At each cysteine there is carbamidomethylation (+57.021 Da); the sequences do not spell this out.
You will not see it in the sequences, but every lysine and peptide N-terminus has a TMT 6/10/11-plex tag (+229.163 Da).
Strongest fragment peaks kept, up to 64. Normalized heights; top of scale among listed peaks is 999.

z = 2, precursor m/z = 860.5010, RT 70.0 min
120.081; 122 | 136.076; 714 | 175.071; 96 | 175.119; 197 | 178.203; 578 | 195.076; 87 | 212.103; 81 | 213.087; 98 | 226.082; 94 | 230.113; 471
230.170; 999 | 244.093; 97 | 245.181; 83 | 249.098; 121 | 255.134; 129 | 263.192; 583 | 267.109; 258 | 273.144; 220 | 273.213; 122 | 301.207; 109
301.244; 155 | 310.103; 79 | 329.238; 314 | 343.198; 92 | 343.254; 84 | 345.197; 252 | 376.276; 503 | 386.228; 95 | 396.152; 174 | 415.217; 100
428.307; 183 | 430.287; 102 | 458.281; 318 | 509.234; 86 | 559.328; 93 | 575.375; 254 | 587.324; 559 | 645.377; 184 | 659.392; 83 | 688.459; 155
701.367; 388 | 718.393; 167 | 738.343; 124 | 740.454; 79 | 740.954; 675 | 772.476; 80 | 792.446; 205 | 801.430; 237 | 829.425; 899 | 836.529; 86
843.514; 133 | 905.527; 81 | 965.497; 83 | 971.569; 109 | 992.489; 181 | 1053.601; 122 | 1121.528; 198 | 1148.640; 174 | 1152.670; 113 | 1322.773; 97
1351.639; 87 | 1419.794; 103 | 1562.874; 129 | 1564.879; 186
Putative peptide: AASISLAQYLINAR
How sure: 0.80
Precursor neutral mass: 1718.987 Da
Ion assignments:
imm. Y 136.08
y(1) 175.12
tag ion 230.17
a(1) 273.21
b(1) 301.21
b(5) 659.39
b(6) 772.48
b(7) 843.51
b(8) 971.57
y(10) 1148.64
y(13) 1419.79

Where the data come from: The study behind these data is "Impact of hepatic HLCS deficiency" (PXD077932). The specimen is from Mus musculus. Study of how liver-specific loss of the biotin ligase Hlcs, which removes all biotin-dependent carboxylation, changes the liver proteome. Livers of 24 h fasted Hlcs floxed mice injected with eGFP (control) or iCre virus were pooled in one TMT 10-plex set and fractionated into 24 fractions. Cleaved with trypsin. MS instrument: Orbitrap Fusion Lumos | fragmentation: HCD.